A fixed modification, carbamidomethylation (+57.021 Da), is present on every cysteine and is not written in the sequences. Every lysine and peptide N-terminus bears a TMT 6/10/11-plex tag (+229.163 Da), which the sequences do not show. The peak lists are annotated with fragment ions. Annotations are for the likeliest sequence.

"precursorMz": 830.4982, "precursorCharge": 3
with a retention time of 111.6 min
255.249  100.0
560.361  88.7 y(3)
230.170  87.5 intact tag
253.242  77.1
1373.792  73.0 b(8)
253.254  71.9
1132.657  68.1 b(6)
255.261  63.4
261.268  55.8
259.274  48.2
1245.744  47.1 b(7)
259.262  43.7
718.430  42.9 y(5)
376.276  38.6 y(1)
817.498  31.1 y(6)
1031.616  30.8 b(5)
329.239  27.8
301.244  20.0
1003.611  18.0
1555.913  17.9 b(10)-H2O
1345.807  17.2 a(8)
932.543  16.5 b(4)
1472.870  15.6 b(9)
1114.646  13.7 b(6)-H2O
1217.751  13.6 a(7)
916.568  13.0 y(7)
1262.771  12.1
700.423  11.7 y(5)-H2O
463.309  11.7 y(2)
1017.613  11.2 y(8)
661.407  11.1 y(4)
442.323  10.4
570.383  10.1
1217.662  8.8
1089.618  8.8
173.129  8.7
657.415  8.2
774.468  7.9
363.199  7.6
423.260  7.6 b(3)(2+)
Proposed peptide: EKESVTLQVTVVGTPSK
Probability: 0.99
Modified residues: only the fixed ones; Chemical formula: C102[13C]12H196N23[15N]3O34; Calculated mass: 2488.4721 Da; Precursor error: +0.3 ppm; Protein: Obscurin-RhoGEF (MGAL_10B050380, A0A8B6D3Z8); Organism: Mytilus galloprovincialis; Residues the ladder does not order: E1-E3
Probably co-isolated: VIGASIDGNNIK (2+, m/z 830.00): 442.323 is b(2) | 570.383 is b(4) | 657.415 is b(5) | 774.468 is y(5) | 1217.662 is y(10)

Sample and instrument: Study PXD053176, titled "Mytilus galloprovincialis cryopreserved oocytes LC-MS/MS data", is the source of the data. Sampled organism(s): Mytilus galloprovincialis. Sample conditions: material: oocytes; multiplexed conditions: seawater control, DMSO 1.5 M, ethylene glycol 1.5 M, each cryoprotectant with flash freezing or monitored slow freezing; fraction: 6. Digestion of the proteins employed trypsin. Spectra were acquired on LTQ Orbitrap Elite.